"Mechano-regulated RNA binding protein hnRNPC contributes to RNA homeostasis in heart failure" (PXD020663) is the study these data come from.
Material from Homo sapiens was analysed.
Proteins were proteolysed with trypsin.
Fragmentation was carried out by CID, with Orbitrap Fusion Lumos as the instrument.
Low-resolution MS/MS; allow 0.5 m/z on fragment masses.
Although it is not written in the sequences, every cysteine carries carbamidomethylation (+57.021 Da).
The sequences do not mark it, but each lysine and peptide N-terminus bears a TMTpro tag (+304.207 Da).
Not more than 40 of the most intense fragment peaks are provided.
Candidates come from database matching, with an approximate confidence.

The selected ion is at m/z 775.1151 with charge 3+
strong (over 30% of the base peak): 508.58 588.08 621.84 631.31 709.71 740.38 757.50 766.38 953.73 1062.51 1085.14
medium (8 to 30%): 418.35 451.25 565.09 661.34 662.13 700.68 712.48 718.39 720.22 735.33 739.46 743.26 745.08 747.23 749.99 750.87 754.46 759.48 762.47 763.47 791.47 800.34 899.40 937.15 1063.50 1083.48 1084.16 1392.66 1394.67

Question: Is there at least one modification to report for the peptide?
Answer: Negative.

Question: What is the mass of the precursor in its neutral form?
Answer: Taking the proton mass 1.00728 off the m/z and then multiplying by 3 gives 2322.323 Da.

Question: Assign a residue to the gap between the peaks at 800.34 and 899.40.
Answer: The gap comes to 99.06. The residue that fits is valine (V), residue mass 99.07.

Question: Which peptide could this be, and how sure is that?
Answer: LPVADVYPLSQTFHK
Reliability: 99%

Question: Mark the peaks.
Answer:
953.73: y14 2+
508.58: y10 3+
588.08: y2
631.31: y8 2+
1062.51: b7
451.25: y1
418.35: b1
937.15: b14 2+
718.39: y3-NH3
1063.50: b7 M+1
800.34: b5
762.47: y10 2+
899.40: b6
735.33: y3